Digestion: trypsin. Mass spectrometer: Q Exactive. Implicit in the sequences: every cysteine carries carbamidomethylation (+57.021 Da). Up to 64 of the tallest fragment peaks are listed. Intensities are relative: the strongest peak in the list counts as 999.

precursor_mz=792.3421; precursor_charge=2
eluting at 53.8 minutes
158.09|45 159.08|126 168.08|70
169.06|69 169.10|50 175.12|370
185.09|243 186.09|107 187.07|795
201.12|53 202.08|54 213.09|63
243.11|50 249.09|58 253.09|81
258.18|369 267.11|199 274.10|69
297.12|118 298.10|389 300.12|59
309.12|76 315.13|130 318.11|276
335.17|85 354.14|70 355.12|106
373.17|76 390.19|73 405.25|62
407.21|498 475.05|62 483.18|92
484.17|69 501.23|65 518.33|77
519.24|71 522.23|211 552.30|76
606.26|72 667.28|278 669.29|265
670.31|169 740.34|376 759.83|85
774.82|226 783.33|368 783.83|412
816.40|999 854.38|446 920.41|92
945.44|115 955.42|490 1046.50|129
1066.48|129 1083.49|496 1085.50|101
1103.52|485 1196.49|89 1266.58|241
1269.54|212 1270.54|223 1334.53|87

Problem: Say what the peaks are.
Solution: 187.07 is internal GE, 407.21 is y3, 1083.49 is y9, 955.42 is y8, 854.38 is y7, 783.83 is p-NH3(2+), 298.10 is b3-NH3, 740.34 is y6, 175.12 is y1, 783.33 is p-H2O(2+), 669.29 is y5, 1270.54 is y11 13C, 1269.54 is y11, 522.23 is y4, 315.13 is b3, 159.08 is internal GE-CO, 297.12 is b3-H2O, 186.09 is b2, 355.12 is b4-NH3, 483.18 is b5-H2O, 168.08 is b2-H2O, 354.14 is b4-H2O, 169.06 is b2-NH3, 158.09 is a2

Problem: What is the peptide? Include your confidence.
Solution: QGEGEQTNAFDTMR
Probability correct: 0.99

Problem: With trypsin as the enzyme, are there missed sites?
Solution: The peptide contains none.

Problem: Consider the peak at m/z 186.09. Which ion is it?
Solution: The peak at m/z 186.09 is assigned to b2, which represents the first 2 residues (QG), charge 1+.

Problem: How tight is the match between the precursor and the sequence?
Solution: Calculation gives m/z 792.3414, hence an error of +0.9 ppm.

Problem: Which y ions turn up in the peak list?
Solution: y1, y3, y4, y5, y6, y7, y8, y9 and y11.